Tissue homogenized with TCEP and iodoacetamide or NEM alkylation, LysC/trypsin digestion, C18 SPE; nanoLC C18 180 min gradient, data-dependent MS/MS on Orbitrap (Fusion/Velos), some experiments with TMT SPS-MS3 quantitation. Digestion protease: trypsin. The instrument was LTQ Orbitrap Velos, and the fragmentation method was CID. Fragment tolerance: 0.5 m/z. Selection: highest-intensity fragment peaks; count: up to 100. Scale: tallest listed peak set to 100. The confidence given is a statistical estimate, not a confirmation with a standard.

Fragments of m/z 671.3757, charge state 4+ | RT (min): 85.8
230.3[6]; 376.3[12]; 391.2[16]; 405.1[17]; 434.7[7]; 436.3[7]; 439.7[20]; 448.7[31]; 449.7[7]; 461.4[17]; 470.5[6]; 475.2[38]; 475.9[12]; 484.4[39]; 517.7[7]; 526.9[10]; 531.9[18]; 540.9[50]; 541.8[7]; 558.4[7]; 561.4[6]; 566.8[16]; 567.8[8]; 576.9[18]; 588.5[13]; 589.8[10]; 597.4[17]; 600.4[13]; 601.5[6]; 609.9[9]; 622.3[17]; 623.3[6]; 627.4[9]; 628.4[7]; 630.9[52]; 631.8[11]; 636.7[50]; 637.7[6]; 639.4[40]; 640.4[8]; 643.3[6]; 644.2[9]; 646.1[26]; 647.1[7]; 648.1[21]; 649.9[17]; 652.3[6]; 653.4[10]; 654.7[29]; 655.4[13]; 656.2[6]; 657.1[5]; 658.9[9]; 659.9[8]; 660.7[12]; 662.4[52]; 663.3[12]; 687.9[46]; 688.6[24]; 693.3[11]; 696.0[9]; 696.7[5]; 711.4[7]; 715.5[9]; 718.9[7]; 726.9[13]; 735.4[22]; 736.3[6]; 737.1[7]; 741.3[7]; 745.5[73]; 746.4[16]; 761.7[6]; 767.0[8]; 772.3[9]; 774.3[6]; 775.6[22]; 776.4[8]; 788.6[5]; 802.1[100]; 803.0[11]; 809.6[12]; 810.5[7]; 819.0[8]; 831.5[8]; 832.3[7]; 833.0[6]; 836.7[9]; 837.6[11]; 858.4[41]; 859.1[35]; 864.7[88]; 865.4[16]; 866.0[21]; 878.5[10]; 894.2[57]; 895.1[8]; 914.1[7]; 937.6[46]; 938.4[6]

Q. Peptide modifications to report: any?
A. Yes; a TMT 6/10/11-plex tag on the N-terminus, N-ethylmaleimide on C3 and a TMT 6/10/11-plex tag on K12.

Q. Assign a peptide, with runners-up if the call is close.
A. [TMT6plex]-ITC[Nethylmaleimide]HSALLDLEK[TMT6plex]LPEFNR (very strong)

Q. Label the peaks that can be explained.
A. y3 436.3 | b5^2+ 448.7 | b6^2+ 484.4 | b7^2+ 540.9 | b8^2+ 597.4 | b12^3+ 636.7 | y5-18 or a3 644.2 | y5 662.4 | y5 13C 663.3 | y9^2+ 687.9 | b10^2+ 711.4 | y10^2+ 745.5 | y6 775.6 | y6 13C 776.4 | y11^2+ 802.1 | b4 809.6 | b4 13C 810.5 | y12^2+ 858.4 | b5-18 878.5 | y13^2+ 894.2 | y14^2+ 937.6